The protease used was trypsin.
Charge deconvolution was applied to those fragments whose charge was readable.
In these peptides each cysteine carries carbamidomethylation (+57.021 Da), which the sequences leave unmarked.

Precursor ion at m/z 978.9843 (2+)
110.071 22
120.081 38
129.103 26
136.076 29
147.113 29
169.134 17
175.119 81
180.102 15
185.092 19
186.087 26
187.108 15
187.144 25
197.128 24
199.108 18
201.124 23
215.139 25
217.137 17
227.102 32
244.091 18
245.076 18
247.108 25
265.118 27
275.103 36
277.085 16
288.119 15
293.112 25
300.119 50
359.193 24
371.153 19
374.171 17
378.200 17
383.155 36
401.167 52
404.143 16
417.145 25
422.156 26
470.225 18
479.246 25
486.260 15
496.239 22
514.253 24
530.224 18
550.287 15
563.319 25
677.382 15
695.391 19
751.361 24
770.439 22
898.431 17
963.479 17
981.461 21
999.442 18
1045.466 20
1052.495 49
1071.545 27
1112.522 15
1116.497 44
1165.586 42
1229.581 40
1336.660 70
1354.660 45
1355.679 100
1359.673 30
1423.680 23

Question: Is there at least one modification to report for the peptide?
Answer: Yes, it is modified: oxidation on M10.

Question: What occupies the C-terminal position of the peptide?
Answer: K = lysine.

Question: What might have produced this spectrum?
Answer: {"ITPSDTILAM[+15.9949]FSNATGSSK": "firm"}

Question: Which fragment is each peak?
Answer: 401.167 [TPSD internal]; 300.119 [PSD internal]; 1116.497 [y11]; 1165.586 [y12-64]; 1229.581 [y12]; 120.081 [immonium F]; 147.113 [y1]; 129.103 [y1-18]; 215.139 [b2]; 479.246 [y5]; 187.144 [a2]; 197.128 [b2-18]; 751.361 [y8]; 514.253 [b5]; 496.239 [b5-18]; 981.461 [y10-64]; 1045.466 [y10]; 374.171 [SNAT internal]; 378.200 [y4]; 898.431 [y9]; 550.287 [y6]; 486.260 [a5]

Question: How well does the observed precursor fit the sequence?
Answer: Taking 978.9828 as the calculated m/z, the error equals +1.6 ppm.

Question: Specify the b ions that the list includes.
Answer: b2 and b5.